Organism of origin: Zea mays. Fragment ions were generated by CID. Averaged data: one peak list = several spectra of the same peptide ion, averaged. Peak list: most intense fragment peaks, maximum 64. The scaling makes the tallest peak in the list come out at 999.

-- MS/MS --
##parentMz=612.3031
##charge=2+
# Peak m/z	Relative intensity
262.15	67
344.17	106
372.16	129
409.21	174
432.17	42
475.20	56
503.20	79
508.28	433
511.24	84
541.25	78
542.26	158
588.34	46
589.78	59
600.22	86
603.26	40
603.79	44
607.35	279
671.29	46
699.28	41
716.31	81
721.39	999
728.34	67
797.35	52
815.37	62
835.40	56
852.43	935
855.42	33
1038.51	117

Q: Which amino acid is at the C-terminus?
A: R, arginine.

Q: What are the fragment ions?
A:
ion	m/z
y2	262.15
a4	344.17
b4	372.16
y3	409.21
internal WMN	432.17
a5	475.20
b5	503.20
y4	508.28
y8-NH3(2+)	511.24
b6-NH3	600.22
precursor-NH3(2+)	603.79
y5	607.35
b7-NH3	699.28
b7	716.31
y6	721.39
b8	815.37
y7-NH3	835.40
y7	852.43
y8	1038.51

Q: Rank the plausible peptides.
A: GGAWMNVVFSR [0.99]

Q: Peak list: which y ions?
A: y2, y3, y4, y5, y6, y7 and y8.

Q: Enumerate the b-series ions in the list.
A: b4, b5, b7 and b8.

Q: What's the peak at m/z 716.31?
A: m/z 716.31: b7, the first 7 residues (GGAWMNV), charge 1+.

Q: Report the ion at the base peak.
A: Peak at m/z 721.39, assigned y6: the last 6 residues (NVVFSR), charge 1+.